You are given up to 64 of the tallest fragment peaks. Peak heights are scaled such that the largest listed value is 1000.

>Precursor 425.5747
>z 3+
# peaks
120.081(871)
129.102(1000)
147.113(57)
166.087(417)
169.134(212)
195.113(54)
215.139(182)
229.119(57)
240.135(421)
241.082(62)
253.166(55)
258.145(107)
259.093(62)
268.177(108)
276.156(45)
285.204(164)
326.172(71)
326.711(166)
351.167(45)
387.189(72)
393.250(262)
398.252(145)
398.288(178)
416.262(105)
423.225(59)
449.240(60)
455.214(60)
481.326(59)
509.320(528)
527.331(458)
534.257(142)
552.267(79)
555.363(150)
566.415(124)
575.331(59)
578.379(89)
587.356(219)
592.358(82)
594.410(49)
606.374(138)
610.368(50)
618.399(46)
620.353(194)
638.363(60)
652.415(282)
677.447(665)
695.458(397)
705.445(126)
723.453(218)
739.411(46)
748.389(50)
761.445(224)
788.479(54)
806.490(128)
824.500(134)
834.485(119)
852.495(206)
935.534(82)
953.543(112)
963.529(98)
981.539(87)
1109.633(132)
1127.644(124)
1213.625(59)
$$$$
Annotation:
120.081  imm F
166.087  y1
215.139  a2
326.172  y5++
387.189  internal EEK
398.288  internal LRK
423.225  y3
455.214  internal PVEE
481.326  internal RKPV
509.320  b4-H2O
527.331  b4
534.257  y4-H2O
552.267  y4
606.374  b5-H2O
695.458  a6
705.445  b6-H2O
723.453  b6
748.389  y6
824.500  a7
834.485  b7-H2O
852.495  b7
953.543  a8
963.529  b8-H2O
981.539  b8
1109.633  b9
Likeliest peptide: ELRKPVEEKF (firm)
Modifications: none
Formula: C58H95N15O17
Monoisotopic mass: 1273.7030 Da
Precursor error: -0.6 ppm
Explained intensity: 46%
Bond coverage: 6 of 9
Protein match: Probable methylcrotonoyl-CoA carboxylase beta chain, mitochondrial (mccc-2, P34385)
Residues: 549-558

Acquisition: The sample was obtained from Caenorhabditis elegans. The sample: strain: syp-4::ha(ie29); gfp::cosa-1(meIs8); genotype: HA-tagged SYP-4, GFP-tagged COSA-1; material: meiotic nuclei from germline; time: young adult (48 hours after L1); medium: peptone-enriched nematode growth medium with E. coli OP50; treatment: bait: anti-HA antibody (SYP-4::HA); extract: anti-HA immunoprecipitation, in-gel digestion. Protease used: chymotrypsin.